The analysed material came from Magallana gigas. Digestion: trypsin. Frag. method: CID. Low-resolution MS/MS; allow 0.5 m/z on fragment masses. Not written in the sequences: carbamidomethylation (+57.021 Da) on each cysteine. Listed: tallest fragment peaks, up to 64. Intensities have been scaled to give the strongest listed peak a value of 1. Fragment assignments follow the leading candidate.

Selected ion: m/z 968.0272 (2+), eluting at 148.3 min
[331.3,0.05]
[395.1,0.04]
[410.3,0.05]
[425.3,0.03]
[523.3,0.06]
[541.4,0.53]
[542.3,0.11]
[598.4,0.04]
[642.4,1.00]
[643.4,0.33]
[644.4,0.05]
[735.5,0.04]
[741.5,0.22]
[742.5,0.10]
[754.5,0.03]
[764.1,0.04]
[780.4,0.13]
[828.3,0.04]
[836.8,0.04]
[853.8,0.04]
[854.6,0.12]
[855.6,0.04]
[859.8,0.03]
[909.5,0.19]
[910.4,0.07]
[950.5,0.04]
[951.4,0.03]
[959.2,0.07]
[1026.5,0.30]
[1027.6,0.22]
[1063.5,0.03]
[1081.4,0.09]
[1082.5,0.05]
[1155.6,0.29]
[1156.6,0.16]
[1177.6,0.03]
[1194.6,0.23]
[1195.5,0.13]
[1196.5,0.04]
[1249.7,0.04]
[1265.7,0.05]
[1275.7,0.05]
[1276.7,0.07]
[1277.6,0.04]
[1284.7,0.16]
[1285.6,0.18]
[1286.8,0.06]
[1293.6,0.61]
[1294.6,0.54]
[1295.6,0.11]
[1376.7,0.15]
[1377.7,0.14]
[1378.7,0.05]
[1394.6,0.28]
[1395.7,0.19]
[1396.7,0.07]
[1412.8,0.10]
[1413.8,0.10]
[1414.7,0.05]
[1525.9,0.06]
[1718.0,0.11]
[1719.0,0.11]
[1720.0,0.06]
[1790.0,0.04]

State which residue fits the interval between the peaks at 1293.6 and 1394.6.
With a residue mass of 101.0, threonine (T) matches the gap of 101.0.

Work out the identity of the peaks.
331.3 (y3) | 410.3 (b3) | 541.4 (y5) | 542.3 (y5 isotope) | 642.4 (y6) | 643.4 (y6 isotope) | 741.5 (y7) | 742.5 (y7 isotope) | 754.5 (y14-H2O^2) | 780.4 (b6) | 854.6 (y8) | 855.6 (y8 isotope) | 909.5 (b7) | 910.4 (b7 isotope) | 959.2 (parent-H2O^2) | 1026.5 (y10) | 1027.6 (y10 isotope) | 1063.5 (b9-H2O) | 1081.4 (b9) | 1082.5 (b9 isotope) | 1155.6 (y11) | 1156.6 (y11 isotope) | 1177.6 (b10-NH3) | 1194.6 (b10) | 1195.5 (b10 isotope) | 1265.7 (a11) | 1275.7 (b11-H2O) | 1276.7 (b11-NH3) | 1277.6 (b11-NH3 isotope) | 1284.7 (y12) | 1293.6 (b11) | 1294.6 (b11 isotope) | 1376.7 (b12-H2O) | 1394.6 (b12) | 1412.8 (y13) | 1413.8 (y13 isotope) | 1525.9 (y14) | 1718.0 (b15) | 1719.0 (b15 isotope)

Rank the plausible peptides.
VYFIQEEGDLVTPLIAK
ID confidence: 99%
Other possibilities: n/a

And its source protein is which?
Methyltransferase type 11 domain-containing protein (CGI_10004678, K1PB87), residues 145 to 161; number of other genes with the same peptide: 1.

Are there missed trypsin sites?
Missed sites: 0.

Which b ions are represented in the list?
b3, b6, b7, b9, b10, b11, b12 and b15.